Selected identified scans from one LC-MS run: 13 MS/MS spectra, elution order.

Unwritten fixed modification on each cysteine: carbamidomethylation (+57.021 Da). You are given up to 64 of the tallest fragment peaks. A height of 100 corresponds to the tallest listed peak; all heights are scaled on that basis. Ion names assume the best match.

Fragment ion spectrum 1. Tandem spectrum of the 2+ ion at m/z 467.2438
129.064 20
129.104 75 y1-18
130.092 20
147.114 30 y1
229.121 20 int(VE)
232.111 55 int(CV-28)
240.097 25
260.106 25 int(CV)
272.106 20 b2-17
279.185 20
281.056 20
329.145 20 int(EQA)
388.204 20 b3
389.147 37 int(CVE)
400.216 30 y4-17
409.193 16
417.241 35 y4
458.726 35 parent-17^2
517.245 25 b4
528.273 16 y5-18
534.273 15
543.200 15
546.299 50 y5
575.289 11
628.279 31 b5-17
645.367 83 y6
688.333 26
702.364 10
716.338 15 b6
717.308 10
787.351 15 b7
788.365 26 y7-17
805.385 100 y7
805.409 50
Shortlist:
* KCVEQAAK (prob. 99%)
Mods: only the fixed ones; Precursor mass error: -2.0 ppm; Share of listed intensity explained: 75%; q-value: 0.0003; Residues whose order the peaks leave open: Q5-A6

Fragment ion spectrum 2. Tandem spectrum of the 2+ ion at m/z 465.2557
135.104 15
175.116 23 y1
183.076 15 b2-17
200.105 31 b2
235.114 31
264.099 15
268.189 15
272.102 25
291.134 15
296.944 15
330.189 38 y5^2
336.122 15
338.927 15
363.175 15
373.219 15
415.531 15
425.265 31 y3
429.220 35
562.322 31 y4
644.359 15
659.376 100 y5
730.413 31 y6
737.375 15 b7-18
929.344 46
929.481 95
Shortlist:
* AQAPHIHR (prob. 99%)
Mods: none; Precursor mass error: -2.5 ppm; Share of listed intensity explained: 44%; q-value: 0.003; Residues whose order the peaks leave open: A1-Q2, I6-H7

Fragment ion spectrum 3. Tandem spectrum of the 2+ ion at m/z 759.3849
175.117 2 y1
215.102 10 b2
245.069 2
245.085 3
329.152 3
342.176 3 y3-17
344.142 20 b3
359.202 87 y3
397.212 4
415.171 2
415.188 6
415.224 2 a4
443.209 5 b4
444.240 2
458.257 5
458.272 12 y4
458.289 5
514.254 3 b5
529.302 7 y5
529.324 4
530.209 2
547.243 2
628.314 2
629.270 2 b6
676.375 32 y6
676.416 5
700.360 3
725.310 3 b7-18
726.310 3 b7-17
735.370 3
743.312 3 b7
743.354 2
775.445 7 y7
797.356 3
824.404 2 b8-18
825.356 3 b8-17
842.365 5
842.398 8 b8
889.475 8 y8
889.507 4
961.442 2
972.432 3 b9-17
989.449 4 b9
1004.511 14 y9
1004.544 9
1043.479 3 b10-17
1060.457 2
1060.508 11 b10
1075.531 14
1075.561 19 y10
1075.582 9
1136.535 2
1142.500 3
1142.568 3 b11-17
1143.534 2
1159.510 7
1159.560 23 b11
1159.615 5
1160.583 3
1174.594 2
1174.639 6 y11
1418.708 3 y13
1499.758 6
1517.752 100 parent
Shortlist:
* VDEVADNVFAVPSR (prob. 99%)
Mods: none; Precursor mass error: +2.0 ppm; Share of listed intensity explained: 75%; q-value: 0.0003; Residues whose order the peaks leave open: P12-S13

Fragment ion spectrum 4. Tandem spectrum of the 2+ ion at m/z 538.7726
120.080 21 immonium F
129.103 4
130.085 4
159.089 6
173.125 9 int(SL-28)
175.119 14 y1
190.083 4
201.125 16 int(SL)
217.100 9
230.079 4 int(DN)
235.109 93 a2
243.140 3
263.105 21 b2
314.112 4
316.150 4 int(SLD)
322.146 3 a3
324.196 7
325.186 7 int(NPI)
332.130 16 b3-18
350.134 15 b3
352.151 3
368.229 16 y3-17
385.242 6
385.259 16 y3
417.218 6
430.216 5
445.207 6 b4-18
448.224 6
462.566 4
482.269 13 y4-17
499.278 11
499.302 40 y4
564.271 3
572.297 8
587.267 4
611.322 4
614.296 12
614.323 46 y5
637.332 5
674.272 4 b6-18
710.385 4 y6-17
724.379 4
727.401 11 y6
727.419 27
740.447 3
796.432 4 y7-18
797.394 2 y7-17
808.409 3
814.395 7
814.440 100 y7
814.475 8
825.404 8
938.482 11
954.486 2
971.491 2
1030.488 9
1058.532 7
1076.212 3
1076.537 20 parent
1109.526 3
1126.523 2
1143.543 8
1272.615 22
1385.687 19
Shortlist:
* DFSLDNPIR (prob. 99%)
Mods: none; Precursor mass error: +0.8 ppm; Share of listed intensity explained: 66%; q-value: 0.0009; Residues whose order the peaks leave open: D1-F2, P7-I8

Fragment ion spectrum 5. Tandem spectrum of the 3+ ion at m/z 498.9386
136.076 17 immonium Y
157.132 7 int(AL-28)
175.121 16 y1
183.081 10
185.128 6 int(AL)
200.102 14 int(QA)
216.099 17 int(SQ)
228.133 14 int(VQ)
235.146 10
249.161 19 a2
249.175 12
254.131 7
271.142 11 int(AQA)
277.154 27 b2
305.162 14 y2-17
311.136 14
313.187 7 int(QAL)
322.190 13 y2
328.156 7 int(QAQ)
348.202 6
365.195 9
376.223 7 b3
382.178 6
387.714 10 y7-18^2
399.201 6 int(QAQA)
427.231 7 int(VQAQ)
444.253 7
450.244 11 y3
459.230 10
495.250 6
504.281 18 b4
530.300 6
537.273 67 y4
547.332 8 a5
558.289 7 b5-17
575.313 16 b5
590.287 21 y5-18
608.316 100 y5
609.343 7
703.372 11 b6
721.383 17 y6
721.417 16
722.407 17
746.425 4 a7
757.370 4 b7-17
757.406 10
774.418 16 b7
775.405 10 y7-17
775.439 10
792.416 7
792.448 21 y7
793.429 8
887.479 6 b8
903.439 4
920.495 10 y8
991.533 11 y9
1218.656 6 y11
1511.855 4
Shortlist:
* LYVQAQALASQFR (prob. 99%)
Mods: none; Precursor mass error: -3.4 ppm; Share of listed intensity explained: 76%; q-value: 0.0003; Residues whose order the peaks leave open: L1-Y2

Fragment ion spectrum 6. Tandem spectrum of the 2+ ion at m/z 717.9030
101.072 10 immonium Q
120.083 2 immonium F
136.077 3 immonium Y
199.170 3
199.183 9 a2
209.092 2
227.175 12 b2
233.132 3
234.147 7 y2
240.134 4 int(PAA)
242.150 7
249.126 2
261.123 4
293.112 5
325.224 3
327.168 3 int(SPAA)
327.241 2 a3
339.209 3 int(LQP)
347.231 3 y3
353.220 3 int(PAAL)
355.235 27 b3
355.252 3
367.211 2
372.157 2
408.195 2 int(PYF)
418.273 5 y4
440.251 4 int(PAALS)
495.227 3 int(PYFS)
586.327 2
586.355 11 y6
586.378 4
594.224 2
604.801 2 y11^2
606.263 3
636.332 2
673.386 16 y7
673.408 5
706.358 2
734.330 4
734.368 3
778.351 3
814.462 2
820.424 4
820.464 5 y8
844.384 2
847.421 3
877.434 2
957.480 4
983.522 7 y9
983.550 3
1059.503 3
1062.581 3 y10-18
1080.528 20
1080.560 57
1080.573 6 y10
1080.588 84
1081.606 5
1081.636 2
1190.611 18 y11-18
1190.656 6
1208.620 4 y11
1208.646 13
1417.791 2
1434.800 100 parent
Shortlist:
* ILQPYFSPAALSK (prob. 99%)
Mods: none; Precursor mass error: -0.3 ppm; Share of listed intensity explained: 50%; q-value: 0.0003; Residues whose order the peaks leave open: P8-A9, S12-K13

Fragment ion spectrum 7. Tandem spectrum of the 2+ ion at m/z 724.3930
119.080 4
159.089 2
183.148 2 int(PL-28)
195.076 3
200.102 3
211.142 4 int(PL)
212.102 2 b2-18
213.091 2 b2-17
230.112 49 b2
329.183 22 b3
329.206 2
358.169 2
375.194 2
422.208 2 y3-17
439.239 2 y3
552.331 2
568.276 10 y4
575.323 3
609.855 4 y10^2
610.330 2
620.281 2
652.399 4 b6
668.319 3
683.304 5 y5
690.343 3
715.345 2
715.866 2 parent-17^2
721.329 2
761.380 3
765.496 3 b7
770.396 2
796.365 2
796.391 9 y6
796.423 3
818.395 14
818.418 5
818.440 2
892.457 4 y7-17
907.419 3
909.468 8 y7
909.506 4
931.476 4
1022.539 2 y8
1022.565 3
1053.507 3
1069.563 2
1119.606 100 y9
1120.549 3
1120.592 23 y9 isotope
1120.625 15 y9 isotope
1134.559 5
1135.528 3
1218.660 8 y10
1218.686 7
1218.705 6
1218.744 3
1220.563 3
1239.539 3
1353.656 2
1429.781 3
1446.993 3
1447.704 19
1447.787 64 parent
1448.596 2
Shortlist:
* TQVPLLLDEYTR (prob. 99%)
Mods: none; Precursor mass error: -0.3 ppm; Share of listed intensity explained: 70%; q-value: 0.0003; Residues whose order the peaks leave open: T1-Q2, Y10-R12

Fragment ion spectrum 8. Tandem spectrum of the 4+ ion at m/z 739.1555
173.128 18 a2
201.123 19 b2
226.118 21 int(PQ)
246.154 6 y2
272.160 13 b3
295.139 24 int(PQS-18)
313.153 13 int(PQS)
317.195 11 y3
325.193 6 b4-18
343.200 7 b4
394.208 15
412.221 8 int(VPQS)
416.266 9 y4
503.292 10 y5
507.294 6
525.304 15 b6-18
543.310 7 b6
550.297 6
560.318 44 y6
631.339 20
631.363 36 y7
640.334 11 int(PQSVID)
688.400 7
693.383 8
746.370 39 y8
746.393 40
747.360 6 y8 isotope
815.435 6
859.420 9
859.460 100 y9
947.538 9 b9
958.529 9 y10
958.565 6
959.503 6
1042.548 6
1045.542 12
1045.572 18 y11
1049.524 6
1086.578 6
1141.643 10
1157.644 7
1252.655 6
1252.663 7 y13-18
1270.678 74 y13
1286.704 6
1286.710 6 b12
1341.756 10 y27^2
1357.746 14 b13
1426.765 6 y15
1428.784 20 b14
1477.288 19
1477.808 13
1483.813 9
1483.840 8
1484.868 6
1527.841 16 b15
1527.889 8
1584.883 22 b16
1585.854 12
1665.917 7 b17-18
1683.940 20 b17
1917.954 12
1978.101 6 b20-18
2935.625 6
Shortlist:
* TVAATVFTRPEIAAVGVPQSVIDAGSVAAR (prob. 99%)
Mods: none; Precursor mass error: -3.5 ppm; Share of listed intensity explained: 70%; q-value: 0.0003; Residues whose order the peaks leave open: T1-V2, T5-V6, F7-R9, P10-I12, P18-Q19, A29-R30

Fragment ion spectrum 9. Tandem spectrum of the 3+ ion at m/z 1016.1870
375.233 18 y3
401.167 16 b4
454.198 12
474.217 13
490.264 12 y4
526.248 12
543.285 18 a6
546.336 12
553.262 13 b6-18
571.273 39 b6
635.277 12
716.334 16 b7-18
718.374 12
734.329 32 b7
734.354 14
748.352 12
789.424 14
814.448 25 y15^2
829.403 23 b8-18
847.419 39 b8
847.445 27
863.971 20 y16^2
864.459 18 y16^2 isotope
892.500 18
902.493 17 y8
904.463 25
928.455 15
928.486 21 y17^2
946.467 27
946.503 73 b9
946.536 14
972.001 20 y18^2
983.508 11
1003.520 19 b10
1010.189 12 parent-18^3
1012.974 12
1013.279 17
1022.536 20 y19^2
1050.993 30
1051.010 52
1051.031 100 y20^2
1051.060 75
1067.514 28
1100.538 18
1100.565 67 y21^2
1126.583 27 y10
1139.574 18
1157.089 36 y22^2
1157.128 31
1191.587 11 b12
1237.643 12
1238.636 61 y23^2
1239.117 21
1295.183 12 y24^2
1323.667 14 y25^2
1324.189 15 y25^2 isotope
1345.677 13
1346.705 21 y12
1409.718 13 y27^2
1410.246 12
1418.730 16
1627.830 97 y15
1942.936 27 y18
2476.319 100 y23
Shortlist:
* VEGDGLYLVGTSEVPLAGYHSGEILDLSR (prob. 99%)
Mods: none; Precursor mass error: +3.2 ppm; Share of listed intensity explained: 64%; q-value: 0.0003; Residues whose order the peaks leave open: V1-E2, G3-D4, P15-A17, G18-Y19, H20-S21, G22-L25, L27-R29

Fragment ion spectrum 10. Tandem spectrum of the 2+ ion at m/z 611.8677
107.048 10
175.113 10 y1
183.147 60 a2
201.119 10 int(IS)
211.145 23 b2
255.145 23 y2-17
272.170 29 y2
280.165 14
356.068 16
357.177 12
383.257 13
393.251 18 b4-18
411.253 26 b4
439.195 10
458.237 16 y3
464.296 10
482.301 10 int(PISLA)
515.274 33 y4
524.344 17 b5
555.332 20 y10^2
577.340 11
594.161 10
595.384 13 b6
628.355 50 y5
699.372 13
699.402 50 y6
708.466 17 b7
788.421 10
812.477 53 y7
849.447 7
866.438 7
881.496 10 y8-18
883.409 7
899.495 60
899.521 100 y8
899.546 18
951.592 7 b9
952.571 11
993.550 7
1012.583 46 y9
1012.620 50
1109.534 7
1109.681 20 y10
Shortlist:
* LPISLALGWPR (prob. 99%)
Mods: none; Precursor mass error: -2.1 ppm; Share of listed intensity explained: 69%; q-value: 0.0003; Residues whose order the peaks leave open: none

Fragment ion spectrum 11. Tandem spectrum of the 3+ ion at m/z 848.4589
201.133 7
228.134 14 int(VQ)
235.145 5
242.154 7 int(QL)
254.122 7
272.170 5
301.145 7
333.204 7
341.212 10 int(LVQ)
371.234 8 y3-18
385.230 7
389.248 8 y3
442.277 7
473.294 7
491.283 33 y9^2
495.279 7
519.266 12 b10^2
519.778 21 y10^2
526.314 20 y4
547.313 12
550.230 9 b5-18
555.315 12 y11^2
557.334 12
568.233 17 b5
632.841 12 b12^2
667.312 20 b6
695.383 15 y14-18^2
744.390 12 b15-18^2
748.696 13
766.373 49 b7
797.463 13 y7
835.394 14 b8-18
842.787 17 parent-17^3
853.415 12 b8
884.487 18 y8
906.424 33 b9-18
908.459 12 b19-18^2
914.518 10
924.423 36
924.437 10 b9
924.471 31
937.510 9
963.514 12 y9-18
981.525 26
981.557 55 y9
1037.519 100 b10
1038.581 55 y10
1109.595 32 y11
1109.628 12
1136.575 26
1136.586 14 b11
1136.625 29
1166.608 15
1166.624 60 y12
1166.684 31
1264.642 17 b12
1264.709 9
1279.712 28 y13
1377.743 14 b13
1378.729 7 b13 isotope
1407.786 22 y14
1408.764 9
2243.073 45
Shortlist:
* SLDHDVVSALVQLGAGPSSLAHTIR (prob. 99%)
Mods: none; Precursor mass error: +1.8 ppm; Share of listed intensity explained: 68%; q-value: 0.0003; Residues whose order the peaks leave open: S1-D5, S19-A21, T23-R25

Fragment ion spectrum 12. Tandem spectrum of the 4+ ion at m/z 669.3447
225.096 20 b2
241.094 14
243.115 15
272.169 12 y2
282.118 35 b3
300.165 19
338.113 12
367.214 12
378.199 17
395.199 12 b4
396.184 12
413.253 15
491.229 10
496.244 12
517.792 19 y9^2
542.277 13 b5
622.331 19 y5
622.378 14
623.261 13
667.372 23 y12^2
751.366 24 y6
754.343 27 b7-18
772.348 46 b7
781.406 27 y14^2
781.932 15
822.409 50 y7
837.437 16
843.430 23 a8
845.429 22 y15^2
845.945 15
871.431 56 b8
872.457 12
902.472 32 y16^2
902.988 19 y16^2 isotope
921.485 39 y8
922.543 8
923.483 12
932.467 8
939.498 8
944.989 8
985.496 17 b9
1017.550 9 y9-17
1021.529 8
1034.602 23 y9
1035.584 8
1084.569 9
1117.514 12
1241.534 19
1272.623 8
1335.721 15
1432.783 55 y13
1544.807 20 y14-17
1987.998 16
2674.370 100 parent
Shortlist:
* SHGIFTEVNQEVGEIIVAEVNHPR (prob. 99%)
Mods: none; Precursor mass error: -0.5 ppm; Share of listed intensity explained: 67%; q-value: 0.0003; Residues whose order the peaks leave open: S1-H2, T6-E7, G13-I15, V20-H22, P23-R24

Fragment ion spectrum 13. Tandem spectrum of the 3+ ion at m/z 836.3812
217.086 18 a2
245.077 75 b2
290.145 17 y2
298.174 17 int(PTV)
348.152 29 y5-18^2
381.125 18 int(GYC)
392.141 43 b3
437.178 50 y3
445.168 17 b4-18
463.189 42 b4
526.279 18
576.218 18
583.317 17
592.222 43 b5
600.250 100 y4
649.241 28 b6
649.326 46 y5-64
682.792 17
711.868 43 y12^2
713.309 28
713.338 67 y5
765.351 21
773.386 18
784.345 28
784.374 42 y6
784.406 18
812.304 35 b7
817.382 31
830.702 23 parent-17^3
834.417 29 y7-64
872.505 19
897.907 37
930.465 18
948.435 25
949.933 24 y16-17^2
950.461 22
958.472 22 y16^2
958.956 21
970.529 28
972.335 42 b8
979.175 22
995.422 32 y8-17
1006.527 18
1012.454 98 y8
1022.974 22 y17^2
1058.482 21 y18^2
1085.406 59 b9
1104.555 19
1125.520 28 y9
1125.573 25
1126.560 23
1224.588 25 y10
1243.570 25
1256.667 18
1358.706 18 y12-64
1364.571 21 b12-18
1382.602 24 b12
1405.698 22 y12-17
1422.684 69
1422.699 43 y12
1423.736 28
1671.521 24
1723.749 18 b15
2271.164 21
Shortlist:
* DEFAEGYCLPTVLNNALYM(+15.99)DR (prob. 99%)
Mods: oxidation on M19; Precursor mass error: +2.9 ppm; Share of listed intensity explained: 66%; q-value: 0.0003; Residues whose order the peaks leave open: D1-E2, P10-T11, D20-R21

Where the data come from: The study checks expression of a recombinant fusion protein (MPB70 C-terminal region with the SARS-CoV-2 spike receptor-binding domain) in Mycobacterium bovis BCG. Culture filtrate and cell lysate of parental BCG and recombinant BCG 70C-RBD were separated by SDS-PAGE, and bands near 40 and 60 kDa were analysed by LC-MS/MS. The proteins underwent trypsin digestion. Analysis was carried out on TripleTOF 5600.